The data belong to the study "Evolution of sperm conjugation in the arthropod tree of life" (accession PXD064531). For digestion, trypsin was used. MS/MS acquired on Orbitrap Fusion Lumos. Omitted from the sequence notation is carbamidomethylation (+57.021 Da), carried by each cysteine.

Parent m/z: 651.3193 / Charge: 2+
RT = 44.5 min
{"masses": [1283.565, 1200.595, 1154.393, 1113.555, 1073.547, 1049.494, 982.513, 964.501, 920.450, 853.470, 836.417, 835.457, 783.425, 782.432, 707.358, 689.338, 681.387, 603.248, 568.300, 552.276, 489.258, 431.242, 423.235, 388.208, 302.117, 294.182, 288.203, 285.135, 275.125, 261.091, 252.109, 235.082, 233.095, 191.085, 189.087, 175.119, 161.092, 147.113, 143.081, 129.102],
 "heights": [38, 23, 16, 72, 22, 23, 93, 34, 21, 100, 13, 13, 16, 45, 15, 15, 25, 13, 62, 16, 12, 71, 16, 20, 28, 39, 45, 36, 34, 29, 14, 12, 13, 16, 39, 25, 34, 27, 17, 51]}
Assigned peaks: {"147.113": "y1+ +K", "294.182": "y2+ +F", "431.242": "y3+ +H", "568.300": "y4+ +H", "681.387": "y5+ +I", "782.432": "y6+ +T", "853.470": "y7+ +A", "982.513": "y8+ +E", "1113.555": "y9+ +M", "1200.595": "y10+ +S", "189.087": "b2+ +TS", "129.102": "y1-H2O+", "835.457": "y7-H2O+", "964.501": "y8-H2O+", "302.117": "b3-H2O+", "603.248": "b6-H2O+", "161.092": "a2+", "233.095": "int(ME-CO)", "261.091": "int(ME)", "275.125": "int(HH)", "285.135": "int(HF)", "388.208": "int(IHH)", "423.235": "int(ATIH)", "489.258": "int(TIHH)"}
Top hit: TSMEATIHHFK
Posterior probability: 0.99
Modifications: none | Intensity explained: 74% | Bond coverage: 10 of 10 | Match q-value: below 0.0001 | Protein: Complex I-49kD (g.26513, A0A1B6EN86) | Position in protein: 287-297 | Observed mass: 1300.624 Da | Residues the ladder does not order: none